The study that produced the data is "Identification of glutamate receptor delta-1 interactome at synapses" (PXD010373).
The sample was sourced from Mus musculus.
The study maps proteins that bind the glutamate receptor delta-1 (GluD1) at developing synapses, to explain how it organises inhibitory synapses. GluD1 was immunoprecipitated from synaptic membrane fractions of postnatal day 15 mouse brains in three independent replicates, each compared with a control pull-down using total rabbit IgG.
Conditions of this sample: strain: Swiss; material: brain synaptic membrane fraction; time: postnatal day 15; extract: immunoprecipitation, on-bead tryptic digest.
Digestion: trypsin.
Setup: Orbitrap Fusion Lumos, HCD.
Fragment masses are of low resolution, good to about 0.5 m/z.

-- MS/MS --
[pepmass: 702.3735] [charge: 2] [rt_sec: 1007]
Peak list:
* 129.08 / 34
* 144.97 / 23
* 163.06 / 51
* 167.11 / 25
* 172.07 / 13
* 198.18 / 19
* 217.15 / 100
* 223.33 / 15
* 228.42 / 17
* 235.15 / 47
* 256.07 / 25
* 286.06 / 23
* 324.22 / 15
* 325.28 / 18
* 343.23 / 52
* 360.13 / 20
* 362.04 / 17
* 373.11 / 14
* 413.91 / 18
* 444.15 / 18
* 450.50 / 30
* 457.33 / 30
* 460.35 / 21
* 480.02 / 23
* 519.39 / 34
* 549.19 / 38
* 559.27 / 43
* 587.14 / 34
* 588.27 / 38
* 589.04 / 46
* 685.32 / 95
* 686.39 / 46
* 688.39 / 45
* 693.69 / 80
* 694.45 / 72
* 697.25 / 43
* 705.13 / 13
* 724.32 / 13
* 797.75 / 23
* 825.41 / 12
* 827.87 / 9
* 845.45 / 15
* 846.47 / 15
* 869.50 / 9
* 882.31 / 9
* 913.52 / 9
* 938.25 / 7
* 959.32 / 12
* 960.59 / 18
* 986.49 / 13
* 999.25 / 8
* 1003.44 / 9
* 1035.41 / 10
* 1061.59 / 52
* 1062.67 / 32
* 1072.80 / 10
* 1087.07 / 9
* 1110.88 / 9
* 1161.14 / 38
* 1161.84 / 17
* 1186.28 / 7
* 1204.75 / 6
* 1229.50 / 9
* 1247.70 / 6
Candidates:
1. DKVTDGISKSPEK (high)
Chemical formula: C59H102N16O23
Intensity explained: 26%
Cleavages seen: 6 of 12
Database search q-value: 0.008
Protein's organism: Mus musculus
Neutral mass: 1402.732 Da
Peak labels: 693.69 = precursor-H2O^2; 343.23 = b3; 1061.59 = y10; 559.27 = b5; 588.27 = y5; 129.08 = y1-H2O; 1062.67 = y10 13C; 460.35 = y4; 325.28 = b3-H2O; 444.15 = b4; 960.59 = y9; 845.45 = y8; 373.11 = y3